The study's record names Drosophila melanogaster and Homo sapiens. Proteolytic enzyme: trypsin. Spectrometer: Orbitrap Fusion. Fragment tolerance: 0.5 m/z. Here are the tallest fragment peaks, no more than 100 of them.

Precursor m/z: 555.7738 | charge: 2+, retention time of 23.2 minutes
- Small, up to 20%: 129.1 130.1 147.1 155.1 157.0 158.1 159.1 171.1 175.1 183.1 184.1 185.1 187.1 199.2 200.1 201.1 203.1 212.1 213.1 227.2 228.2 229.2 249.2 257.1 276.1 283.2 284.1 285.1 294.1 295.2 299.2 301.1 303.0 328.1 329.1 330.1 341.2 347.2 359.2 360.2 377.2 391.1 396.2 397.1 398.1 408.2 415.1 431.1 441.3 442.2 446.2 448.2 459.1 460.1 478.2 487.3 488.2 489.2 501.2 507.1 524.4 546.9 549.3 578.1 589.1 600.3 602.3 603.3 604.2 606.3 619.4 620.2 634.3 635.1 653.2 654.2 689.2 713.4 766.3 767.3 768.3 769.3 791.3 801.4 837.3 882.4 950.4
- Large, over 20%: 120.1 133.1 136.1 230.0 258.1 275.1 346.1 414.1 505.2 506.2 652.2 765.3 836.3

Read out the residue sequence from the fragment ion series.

Precursor record: m/z 555.7738 | charge 2+ | neutral mass 1109.533 Da.

From a start of water plus a proton (19.018), the y ions read from the C-terminal end:
y1 147.1: +128.1 = K/Q
y2 294.1: +147.0 = F
y3 408.2: +114.1 = N
y4 505.2: +97.0 = P
y5 652.2: +147.0 = F
y6 765.3: +113.1 = L/I
y7 836.3: +71.0 = A
y8 950.4: +114.1 = N
From: last y ion; to: whole peptide (MH+); difference: 160.1 = C(+57.02)

Take a proton (1.007) as the start and read the b series from the N-terminus:
b2 275.1: +274.1 = a gap that may be C(+57.02) + N, or H + H (this step gives no order)
b3 346.1: +71.0 = A
b4 459.1: +113.0 = L/I
b5 606.3: +147.2 = F

The spectrum is assigned to C(cam)NALFPNFK, calculated mass 1109.533 Da. These steps cannot tell L from I or K from Q.

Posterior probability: 99%
Explained peaks:
imm. F 120.1
y1-H2O 129.1
a1 133.1
y1 147.1
b2-H2O 257.1
b2-NH3 258.1
b2 275.1
y2 294.1
b3-H2O 328.1
b3-NH3 329.1
b3 346.1
y3-NH3 391.1
y3 408.2
b4-H2O 441.3
b4-NH3 442.2
b4 459.1
y4-NH3 488.2
y4-NH3 iso1 489.2
y4 505.2
y4 iso1 506.2
precursor-H2O^2+ 546.9
b5 606.3
y5 652.2
y5 iso1 653.2
y6 765.3
y6 iso1 766.3
y7 836.3
y7 iso1 837.3
y8 950.4